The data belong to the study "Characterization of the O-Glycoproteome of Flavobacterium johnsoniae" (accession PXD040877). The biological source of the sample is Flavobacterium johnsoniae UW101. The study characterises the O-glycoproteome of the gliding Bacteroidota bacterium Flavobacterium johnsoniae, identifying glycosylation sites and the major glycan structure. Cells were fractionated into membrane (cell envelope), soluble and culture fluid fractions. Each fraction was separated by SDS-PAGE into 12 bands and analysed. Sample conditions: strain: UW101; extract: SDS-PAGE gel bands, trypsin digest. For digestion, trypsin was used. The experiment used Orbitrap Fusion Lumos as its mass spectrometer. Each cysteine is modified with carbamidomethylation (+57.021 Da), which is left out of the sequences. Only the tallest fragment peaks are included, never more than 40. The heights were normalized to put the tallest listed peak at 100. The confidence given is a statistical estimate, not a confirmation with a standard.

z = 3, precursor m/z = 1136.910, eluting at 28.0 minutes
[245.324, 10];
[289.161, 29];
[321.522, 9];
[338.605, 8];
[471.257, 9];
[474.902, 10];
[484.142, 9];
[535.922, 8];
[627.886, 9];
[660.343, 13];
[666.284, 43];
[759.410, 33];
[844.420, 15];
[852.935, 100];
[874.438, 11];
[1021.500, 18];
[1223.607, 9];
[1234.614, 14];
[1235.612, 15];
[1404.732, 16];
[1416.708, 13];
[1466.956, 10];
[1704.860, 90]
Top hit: FVNEDTIVTIVETDKNDSNYKPLQDNLKR, 0.60
Observed mass: 3407.708 Da
Identified fragments: 852.935 b15++ | 1704.860 b15 | 844.420 b15-NH3++ | 471.257 internal DNLK